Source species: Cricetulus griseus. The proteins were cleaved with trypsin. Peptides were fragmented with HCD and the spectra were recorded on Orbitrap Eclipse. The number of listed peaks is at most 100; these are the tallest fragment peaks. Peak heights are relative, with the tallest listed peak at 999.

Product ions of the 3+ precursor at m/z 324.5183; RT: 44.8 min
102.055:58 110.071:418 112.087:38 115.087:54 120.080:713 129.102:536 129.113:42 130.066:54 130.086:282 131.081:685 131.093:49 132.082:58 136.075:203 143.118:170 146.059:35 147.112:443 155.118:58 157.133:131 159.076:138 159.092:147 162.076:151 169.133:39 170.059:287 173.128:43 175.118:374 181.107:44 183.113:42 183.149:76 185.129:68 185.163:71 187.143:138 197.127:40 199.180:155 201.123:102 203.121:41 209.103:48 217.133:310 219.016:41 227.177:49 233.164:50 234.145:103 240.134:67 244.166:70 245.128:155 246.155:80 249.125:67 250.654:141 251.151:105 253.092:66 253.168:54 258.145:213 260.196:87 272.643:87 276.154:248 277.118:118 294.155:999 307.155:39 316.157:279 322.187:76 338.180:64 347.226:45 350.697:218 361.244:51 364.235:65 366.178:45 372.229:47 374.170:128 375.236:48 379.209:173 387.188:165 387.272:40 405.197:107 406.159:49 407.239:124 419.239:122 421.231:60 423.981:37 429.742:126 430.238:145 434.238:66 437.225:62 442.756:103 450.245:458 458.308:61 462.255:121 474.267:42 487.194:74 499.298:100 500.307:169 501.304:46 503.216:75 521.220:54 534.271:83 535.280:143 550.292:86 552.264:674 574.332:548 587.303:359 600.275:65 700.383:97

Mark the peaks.
175.12 = y1; 322.19 = y2; 379.21 = y3; 450.25 = y4; 587.30 = y5; 294.16 = y5²⁺; 700.38 = y6; 350.70 = y6²⁺; 407.24 = y7²⁺; 442.76 = y8²⁺; 159.08 = b2; 131.08 = a2; 244.17 = a3; 364.24 = int. LLH; 110.07 = imm. H; 112.09 = imm. R-NH3; 120.08 = imm. F; 129.11 = imm. R

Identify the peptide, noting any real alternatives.
1. SALLHAGFR	firm, 99%